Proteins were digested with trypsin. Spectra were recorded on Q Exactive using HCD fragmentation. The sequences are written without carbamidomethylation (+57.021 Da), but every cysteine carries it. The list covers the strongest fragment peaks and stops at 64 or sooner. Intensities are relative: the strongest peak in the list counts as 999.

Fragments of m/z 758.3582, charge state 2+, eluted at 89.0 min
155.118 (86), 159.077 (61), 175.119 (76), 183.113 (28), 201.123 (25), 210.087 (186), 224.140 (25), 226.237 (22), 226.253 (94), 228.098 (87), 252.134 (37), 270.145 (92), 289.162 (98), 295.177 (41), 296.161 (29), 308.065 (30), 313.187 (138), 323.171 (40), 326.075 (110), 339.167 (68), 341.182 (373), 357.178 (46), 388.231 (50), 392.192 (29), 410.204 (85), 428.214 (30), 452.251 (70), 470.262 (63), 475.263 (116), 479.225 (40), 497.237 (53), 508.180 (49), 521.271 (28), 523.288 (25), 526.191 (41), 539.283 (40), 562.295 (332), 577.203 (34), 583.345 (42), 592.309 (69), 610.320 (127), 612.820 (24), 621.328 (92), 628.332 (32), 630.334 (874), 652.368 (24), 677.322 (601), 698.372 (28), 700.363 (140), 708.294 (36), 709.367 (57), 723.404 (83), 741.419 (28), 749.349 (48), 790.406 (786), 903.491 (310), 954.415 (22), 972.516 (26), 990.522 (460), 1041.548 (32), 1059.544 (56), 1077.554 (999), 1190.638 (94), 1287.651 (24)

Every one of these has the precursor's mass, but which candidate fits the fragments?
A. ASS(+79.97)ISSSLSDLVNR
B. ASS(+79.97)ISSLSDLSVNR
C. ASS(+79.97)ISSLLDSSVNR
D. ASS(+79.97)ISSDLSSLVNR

C (ASS(+79.97)ISSLLDSSVNR). Matched b and y ions: 12 for A, 14 for B, 17 for C and 12 for D.

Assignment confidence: almost certain
Ions assigned: {"y(10)+": 1077.554, "y(12)-H3PO4++": 630.334, "y(7)+": 790.406, "y(6)+": 677.322, "y(9)+": 990.522, "b(4)-H3PO4+": 341.182, "y(5)+": 562.295, "y(8)+": 903.491, "y(4)+": 475.263, "b(3)+": 326.075, "y(2)+": 289.162, "y(11)+": 1190.638, "b(3)-H3PO4+": 228.098, "y(1)+": 175.119, "y(8)++": 452.251, "b(2)+": 159.077, "p-H3PO4++": 709.367, "y(10)-H2O+": 1059.544, "y(3)+": 388.231, "b(5)-H2O+": 508.180, "p-H2O++": 749.349, "b(5)+": 526.191, "y(10)++": 539.283, "b(7)-H2O+": 708.294, "b(7)-H3PO4+": 628.332, "b(5)-H3PO4+": 428.214, "b(3)-H2O+": 308.065, "internal-IS-H2O": 183.113, "b(8)-H3PO4+": 741.419, "y(9)-H2O+": 972.516, "internal-IS": 201.123, "b(9)+": 954.415}